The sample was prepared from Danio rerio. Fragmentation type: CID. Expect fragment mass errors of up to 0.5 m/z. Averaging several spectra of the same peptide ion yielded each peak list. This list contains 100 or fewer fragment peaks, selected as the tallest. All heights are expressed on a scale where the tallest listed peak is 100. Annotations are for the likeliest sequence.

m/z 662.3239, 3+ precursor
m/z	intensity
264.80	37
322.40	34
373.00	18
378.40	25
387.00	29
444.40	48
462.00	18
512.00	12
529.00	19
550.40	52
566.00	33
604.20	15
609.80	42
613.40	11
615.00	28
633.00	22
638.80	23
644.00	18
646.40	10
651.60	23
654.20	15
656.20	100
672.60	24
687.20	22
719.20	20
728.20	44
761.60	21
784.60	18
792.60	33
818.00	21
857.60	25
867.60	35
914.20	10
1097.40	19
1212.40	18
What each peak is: [(373.00, "y_3 +PTR"), (644.00, "y_5 +DR"), (387.00, "y_6^2 +E"), (444.40, "y_7^2 +D"), (550.40, "y_9^2 +PD"), (615.00, "y_10^2 +K"), (728.20, "y_12^2 +IN"), (792.60, "y_13^2 +E"), (857.60, "y_14^2 +E"), (914.20, "y_15^2 +L"), (609.80, "y_15^3"), (638.80, "y_16^3 +S"), (1097.40, "b_10"), (1212.40, "b_11 +D"), (719.20, "y_12-H2O^2"), (322.40, "y_5^2 or b_6^2"), (512.00, "b_5-H2O or y_4-NH3"), (529.00, "y_4 or y_13^3"), (656.20, "precursor-H2O^3")]
Ranking: {"ASLEEINKPDDEDRPTR": 0.99}
Mods: none; Molecular formula: C81H133N25O33; Monoisotopic mass: 1983.9498 Da; Explained intensity: 63%; Bond coverage: 11 of 16